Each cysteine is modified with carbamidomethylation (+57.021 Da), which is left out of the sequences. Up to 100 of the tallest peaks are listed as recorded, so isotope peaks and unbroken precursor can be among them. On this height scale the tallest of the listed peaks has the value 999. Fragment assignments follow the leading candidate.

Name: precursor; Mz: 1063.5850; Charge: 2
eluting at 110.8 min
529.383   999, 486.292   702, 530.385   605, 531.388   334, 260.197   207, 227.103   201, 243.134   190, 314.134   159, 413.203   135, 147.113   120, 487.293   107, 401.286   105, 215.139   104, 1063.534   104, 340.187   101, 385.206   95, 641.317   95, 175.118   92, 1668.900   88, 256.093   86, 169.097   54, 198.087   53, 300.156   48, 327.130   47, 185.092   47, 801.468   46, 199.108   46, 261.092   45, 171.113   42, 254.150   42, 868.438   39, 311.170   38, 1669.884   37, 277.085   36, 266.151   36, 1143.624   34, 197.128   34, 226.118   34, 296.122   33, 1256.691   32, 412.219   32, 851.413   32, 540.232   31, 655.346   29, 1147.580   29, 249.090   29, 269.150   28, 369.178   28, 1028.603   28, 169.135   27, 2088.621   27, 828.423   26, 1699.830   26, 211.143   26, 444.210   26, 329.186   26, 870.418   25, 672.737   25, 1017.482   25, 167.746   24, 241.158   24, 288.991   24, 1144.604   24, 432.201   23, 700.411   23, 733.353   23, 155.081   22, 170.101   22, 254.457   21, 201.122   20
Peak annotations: 147.11 [y1], 260.20 [y2], 486.29 [y4], 801.47 [y7], 1028.60 [y9], 1143.62 [y10], 1256.69 [y11], 1668.90 [y15], 243.13 [b2], 300.16 [b3], 870.42 [b9], 369.18 [b4-H2O], 215.14 [a2], 296.12 [internal PTD-H2O], 314.13 [internal PTD], 340.19 [internal IPE], 413.20 [internal PTDV], 444.21 [internal DNLT], 641.32 [internal PTDVLD], 487.29 [y4 iso1]
Shortlist:
1. LEGSAPTDVLDNLTTIPELK 0.99
Mods: none; Formula: C93H156N22O34; Precursor mass error: +18.8 ppm; Matched intensity: 37%; Backbone bonds with an ion: 10 of 19; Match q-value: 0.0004; From protein: PH domain-containing protein (FERMT3, A0ABI8AMF2); Residues: 334-353; Neutral mass: 2125.155 Da; Stretches of unproven order: L1-E2, S4-A5, P6-V9, N12-L13, T14-I16, P17-E18

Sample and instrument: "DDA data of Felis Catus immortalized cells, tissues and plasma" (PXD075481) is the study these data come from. Organism(s): Felis catus. The sample: material: brain tissue; health: healthy. Peptides were generated by digestion with trypsin. Peptides were fragmented with HCD and the spectra were recorded on Q Exactive HF.